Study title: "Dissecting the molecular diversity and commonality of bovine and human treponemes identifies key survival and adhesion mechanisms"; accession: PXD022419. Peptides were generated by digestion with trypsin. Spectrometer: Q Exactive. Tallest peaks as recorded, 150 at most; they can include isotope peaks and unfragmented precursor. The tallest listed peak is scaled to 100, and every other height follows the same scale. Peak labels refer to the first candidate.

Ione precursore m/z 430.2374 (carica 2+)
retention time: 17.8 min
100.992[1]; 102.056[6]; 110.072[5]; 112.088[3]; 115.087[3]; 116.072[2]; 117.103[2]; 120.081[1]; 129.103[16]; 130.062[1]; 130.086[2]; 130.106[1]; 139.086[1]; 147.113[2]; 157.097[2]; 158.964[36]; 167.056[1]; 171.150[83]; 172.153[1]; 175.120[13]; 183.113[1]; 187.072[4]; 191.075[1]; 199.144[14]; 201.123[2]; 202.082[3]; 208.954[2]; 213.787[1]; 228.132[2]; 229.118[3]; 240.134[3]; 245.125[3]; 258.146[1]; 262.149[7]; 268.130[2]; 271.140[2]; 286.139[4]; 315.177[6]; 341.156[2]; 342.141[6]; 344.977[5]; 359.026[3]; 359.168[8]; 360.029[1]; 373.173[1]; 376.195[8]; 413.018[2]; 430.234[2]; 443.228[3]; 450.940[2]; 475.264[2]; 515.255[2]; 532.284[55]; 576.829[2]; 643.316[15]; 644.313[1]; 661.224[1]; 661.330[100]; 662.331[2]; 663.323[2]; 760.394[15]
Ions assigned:
661.330 → y6+
171.150 → a2+
532.284 → y5+
129.103 → internal GV-CO
643.316 → y6-H2O+
760.394 → y7+
199.144 → b2+
175.120 → y1+
359.168 → y3-NH3+
376.195 → y3+
262.149 → y2+
102.056 → imm. E
187.072 → internal EG
286.139 → internal VEG
245.125 → y2-NH3+
202.082 → internal NS
112.088 → imm. R-NH3
229.118 → internal VE
475.264 → y4+
515.255 → y5-NH3+
201.123 → internal VE-CO
271.140 → internal GVN
268.130 → internal VEG-H2O
662.331 → y6+ isotope
157.097 → internal GV
430.234 → p++
130.106 → internal GV-CO isotope
172.153 → a2+ isotope
Possible identities: {"VVEGVNSR": "99%"}
Chemical formula: C35H62N12O13
Mass error: +5.0 ppm
Intensity explained: 78%
Bond coverage: 7 of 7
Protein match: Bacterial extracellular solute-binding protein, family 7 (FUT82_13075, A0A0B7GRG4)